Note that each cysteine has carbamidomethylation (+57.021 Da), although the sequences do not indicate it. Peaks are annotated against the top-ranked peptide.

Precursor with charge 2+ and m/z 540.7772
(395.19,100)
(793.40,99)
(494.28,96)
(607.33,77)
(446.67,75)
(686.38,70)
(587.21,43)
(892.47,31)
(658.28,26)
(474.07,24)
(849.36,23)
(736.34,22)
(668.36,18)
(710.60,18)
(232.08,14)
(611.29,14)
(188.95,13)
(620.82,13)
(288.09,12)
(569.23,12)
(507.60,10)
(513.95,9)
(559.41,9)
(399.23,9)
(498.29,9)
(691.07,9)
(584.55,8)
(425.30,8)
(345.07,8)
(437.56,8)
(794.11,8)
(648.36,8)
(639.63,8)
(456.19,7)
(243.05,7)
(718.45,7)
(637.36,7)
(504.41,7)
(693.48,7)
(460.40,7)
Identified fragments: 232.08 = y2 +GR | 395.19 = y3 +Y | 494.28 = y4 +V | 607.33 = y5 +L | 736.34 = y6 +E | 793.40 = y7 +G | 892.47 = y8 +V | 446.67 = y8(2+) | 188.95 = b2 +GM | 288.09 = b3 +V | 345.07 = b4 +G | 474.07 = b5 +E | 587.21 = b6 +L | 686.38 = b7 +V | 849.36 = b8 +Y | 718.45 = y6-H2O | 456.19 = b5-H2O | 569.23 = b6-H2O | 668.36 = b7-H2O | 658.28 = a7
First choice: GMVGELVYGR - high
Precursor neutral mass: 1079.540 Da
Termini: one end was not made by the enzyme

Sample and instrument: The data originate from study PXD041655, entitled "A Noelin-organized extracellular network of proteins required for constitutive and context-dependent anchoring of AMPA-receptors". Organisms in this study: Mus musculus and Rattus norvegicus. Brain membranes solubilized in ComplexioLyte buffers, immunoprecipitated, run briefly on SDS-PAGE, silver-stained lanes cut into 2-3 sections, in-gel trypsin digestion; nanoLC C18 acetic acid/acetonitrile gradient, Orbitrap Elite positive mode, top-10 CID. The sample: method: Orbitrap Elite, nanoLC-MS/MS, CID top-10, positive; genotype: wild type; treatment: affinity purification with anti-GluA1-4 antibody mix. Protease for the digest: trypsin. The experiment used CID for fragmentation. Fragment masses are of low resolution, good to about 0.5 m/z.